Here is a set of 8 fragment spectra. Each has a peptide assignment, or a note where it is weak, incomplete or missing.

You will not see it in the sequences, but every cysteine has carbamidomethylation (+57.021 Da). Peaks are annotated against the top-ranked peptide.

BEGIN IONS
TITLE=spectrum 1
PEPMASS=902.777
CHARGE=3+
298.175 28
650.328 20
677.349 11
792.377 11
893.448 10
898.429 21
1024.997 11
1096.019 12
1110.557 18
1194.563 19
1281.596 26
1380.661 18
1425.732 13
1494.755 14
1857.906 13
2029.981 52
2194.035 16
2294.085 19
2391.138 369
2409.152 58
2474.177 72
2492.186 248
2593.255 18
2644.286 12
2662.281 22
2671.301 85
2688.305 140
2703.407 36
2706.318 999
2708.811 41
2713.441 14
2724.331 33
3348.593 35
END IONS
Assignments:
precursor 2706.318
y22 2391.138
y23 2492.186
y23-H2O 2474.177
y19 2029.981
b3-H2O 298.175
y12 1281.596
b17-H2O²⁺ 898.429
y5 650.328
y21 2294.085
y11 1194.563
y24 2593.255
y13 1380.661
b14-H2O 1494.755
y17 1857.906
b13 1425.732
b6 677.349
y8 893.448
Rank 1: LTTPTYGDLNHLVSAT(-18.01)M(+15.99)SGVTTCLR
Conf.: 0.30
Alternatives: LTTPTYGDLNHLVS(-18.01)ATM(+15.99)SGVTTCLR (confidence 0.10); another sequence or form (confidence 0.60)
Localization is not certain.
Precursor neutral mass: 2705.309 Da

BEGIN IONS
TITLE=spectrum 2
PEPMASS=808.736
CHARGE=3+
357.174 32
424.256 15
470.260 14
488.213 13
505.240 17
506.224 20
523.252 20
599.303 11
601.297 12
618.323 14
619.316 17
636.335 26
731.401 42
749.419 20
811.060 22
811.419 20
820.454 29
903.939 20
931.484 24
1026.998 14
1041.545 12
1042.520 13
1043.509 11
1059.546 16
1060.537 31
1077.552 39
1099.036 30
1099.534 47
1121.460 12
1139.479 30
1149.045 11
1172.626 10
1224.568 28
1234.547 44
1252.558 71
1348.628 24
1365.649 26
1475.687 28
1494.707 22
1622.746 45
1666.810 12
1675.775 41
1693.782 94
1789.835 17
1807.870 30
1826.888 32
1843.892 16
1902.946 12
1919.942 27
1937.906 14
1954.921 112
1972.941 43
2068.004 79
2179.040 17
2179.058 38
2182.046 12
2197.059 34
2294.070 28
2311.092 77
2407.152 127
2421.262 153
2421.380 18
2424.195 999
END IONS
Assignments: no assignments
Rank 1: no confident match
Precursor neutral mass: 2423.186 Da

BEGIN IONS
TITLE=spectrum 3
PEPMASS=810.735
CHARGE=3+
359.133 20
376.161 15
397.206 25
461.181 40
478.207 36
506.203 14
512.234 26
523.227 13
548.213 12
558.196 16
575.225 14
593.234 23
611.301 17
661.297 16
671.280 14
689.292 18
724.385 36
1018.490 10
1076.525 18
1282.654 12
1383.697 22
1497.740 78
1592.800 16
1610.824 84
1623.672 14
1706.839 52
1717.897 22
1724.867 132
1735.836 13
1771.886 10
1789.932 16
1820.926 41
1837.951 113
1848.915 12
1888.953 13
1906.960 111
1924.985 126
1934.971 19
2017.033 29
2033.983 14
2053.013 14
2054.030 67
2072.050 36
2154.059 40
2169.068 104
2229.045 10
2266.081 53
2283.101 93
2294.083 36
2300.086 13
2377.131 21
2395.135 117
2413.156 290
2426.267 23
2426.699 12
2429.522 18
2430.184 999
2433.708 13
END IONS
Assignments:
precursor 2430.184
y15 1724.867
y17 1924.985
y16 1837.951
y17-H2O 1906.960
y19 2169.068
y20 2283.101
y14 1610.824
y13 1497.740
y18-H2O 2054.030
y16-NH3 1820.926
y18 2072.050
a4 478.207
y6 724.385
y4 512.234
y3 397.206
b5 593.234
y12 1383.697
b3 359.133
b6-NH3 689.292
y19-NH3²⁺ 1076.525
y5 611.301
y14-H2O 1592.800
b18 2033.983
b4 506.203
b5-H2O 575.225
y11 1282.654
Rank 1: FNN(-17.03)FSLNLNTNHGHILVDYSK
Conf.: 0.35
Alternatives: FN(-17.03)NFSLNLNTNHGHILVDYSK (confidence 0.25); another sequence or form (confidence 0.40)
Localization is not certain.
Precursor neutral mass: 2429.183 Da

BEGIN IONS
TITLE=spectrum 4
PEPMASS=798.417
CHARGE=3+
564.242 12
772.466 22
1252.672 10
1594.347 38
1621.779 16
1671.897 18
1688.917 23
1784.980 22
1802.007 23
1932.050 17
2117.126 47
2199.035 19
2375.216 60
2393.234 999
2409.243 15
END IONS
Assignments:
precursor 2393.234
y19 2117.126
y16 1802.007
y15 1688.917
y7 772.466
y16-NH3 1784.980
y15-NH3 1671.897
y17-NH3 1932.050
b14 1621.779
y11 1252.672
Rank 1: FEN(-17.03)AFLSHVISQHQSLLGNIR
Conf.: 0.30
Alternatives: another sequence or form (confidence 0.70)
Precursor neutral mass: 2392.229 Da

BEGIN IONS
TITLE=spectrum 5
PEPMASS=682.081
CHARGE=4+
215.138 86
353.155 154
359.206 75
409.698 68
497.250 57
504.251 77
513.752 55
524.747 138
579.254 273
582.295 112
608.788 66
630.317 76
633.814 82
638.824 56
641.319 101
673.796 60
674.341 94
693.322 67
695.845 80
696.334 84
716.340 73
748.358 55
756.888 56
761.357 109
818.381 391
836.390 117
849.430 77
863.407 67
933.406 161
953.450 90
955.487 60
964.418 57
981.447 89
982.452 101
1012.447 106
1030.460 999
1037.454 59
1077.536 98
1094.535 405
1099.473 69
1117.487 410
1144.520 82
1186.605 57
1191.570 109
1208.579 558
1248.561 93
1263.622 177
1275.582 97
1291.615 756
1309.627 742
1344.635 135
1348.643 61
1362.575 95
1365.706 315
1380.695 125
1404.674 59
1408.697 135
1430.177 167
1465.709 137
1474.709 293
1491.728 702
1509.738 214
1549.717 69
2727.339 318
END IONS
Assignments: no assignments
Rank 1: not identified
Precursor neutral mass: 2724.295 Da

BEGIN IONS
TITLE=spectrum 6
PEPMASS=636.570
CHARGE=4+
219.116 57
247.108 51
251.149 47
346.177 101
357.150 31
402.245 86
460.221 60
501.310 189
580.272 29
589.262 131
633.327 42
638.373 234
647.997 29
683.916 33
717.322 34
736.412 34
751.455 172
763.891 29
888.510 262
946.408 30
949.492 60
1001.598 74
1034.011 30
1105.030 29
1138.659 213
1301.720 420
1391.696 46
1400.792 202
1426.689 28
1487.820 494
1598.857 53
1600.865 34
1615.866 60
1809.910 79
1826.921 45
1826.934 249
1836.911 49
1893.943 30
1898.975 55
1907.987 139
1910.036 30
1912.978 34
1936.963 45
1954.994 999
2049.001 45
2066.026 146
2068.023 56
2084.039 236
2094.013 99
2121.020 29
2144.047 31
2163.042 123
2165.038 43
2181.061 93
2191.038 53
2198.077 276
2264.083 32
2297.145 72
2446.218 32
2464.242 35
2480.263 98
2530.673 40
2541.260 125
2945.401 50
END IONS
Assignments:
y19 1954.994
y13 1487.820
y11 1301.720
y21 2198.077
y8 888.510
y17 1826.934
y20 2084.039
y6 638.373
y10 1138.659
y12 1400.792
y5 501.310
y7 751.455
y20-H2O 2066.026
b5 589.262
b3 346.177
y21-NH3 2181.061
y4 402.245
y17-NH3 1809.910
y9 1001.598
y22 2297.145
y18²⁺ 949.492
y14 1615.866
b4 460.221
a2 219.116
y14-NH3 1598.857
b2 247.108
internal HI 251.149
y18³⁺ 633.327
b7 717.322
y20-NH3²⁺ 1034.011
Rank 1: M(+15.99)VVNEGAD(-18.01)GGQSVYHIHLHVLGGR
Conf.: 0.60
Alternatives: M(+15.99)VVNEGADGGQS(-18.01)VYHIHLHVLGGR (confidence 0.25); another sequence or form (confidence 0.15)
Localization is not certain.
Source protein: Adenosine 5'-monophosphoramidase HINT1 (Hint1, P70349); Organism: Mus musculus; Precursor neutral mass: 2542.251 Da

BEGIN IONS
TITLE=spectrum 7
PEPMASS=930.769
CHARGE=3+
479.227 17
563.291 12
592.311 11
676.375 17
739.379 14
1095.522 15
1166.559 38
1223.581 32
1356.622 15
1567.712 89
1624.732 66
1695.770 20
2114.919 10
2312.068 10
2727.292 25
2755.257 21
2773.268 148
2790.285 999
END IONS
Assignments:
precursor 2790.285
y14 1567.712
y15 1624.732
b12 1166.559
b13 1223.581
y16 1695.770
y4 479.227
b7 676.375
y12 1356.622
b11 1095.522
y6 739.379
b6 563.291
y5 592.311
b23 2312.068
y20 2114.919
Rank 1: HTGPGILSM(+15.99)ANAGPNTN(-17.03)GSQFFICTAK
Conf.: 0.20
Alternatives: HTGPGILSM(+15.99)ANAGPNTNGSQ(-17.03)FFICTAK (confidence 0.10); another sequence or form (confidence 0.70)
Localization is not certain.
Precursor neutral mass: 2789.285 Da

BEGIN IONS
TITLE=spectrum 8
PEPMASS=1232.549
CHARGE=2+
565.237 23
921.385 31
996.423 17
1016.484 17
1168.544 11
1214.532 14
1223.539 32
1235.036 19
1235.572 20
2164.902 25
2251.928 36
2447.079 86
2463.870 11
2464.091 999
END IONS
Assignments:
precursor 2464.091
y19 2251.928
precursor-H2O²⁺ 1223.539
y7-H2O 921.385
y18 2164.902
y4 565.237
y8 996.423
b9 1016.484
Rank 1: LVSSPCCIVTSTYGW(+15.99)TANM(+15.99)ER
Conf.: 0.35
Alternatives: another sequence or form (confidence 0.65)
Precursor neutral mass: 2463.083 Da

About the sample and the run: The sample was sourced from Mus musculus. The digestion used trypsin. Measured on timsTOF Pro. Fragment m/z values are singly charged equivalents where a charge could be assigned, and as recorded otherwise.